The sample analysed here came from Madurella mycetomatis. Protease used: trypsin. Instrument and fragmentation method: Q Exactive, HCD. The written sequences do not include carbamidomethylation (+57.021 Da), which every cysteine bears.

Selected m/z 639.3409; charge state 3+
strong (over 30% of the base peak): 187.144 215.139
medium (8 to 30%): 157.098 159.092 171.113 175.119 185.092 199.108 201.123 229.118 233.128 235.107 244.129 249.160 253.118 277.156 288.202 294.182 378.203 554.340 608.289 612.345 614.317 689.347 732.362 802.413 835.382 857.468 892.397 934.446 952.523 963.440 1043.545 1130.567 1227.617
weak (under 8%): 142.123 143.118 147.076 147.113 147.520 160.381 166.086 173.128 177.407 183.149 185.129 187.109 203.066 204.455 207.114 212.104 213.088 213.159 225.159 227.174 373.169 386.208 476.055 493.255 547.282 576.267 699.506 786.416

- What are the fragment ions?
  147.11: y1
294.18: y2
786.42: y7
857.47: y8
1043.55: y9
1227.62: y11
614.32: y11²⁺
215.14: b2
378.20: b3
277.16: y2-NH3
187.14: a2
159.09: imm(W)

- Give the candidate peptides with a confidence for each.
  1. TIYIPTPSWANHAAVFK [confident, 99%]

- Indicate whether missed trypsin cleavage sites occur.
  None.

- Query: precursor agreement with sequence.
  That is an error of +0.9 ppm, since the calculated m/z is 639.3403.

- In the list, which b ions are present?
  b2 and b3.